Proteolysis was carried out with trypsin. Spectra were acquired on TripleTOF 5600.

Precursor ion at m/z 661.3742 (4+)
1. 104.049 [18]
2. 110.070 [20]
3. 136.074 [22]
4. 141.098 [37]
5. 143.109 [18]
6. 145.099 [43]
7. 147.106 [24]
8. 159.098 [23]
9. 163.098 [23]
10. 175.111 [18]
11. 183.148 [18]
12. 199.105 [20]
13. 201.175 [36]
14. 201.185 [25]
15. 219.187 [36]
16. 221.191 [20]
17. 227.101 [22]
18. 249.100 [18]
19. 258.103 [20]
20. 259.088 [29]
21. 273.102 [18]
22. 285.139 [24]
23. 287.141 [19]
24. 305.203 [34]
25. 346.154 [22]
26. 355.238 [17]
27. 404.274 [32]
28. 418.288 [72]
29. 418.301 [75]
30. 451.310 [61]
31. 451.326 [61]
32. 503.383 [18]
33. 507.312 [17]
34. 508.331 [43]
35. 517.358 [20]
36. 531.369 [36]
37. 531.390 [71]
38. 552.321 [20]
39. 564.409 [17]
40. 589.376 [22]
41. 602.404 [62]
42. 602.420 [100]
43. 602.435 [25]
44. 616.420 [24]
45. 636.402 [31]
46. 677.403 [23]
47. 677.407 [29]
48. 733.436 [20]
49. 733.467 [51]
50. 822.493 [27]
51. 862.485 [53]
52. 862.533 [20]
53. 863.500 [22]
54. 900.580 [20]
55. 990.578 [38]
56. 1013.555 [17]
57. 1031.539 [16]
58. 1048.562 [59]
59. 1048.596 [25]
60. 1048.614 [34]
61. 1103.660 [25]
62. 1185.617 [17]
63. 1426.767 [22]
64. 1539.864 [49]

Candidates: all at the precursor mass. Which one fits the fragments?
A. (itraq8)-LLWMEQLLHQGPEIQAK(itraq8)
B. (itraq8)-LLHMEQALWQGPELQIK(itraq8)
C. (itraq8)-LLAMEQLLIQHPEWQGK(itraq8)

C, (itraq8)-LLAMEQLLIQHPEWQGK(itraq8). Count of matched b and y ions: 3 for A, 5 for B and 15 for C.

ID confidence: very strong, 99%
Identified fragments: b3 = 602.420, b1 = 418.301, b2 = 531.390, y1 = 451.326, y6 = 1048.562, b5 = 862.485, b4 = 733.467, y10 = 1539.864, y2 = 508.331, b6 = 990.578, y3 = 636.402, y4 = 822.493, b7 = 1103.660, y9 = 1426.767, imm(H) = 110.070, a2 = 503.383, y7 = 1185.617, int. QLL = 355.238, y6-NH3 = 1031.539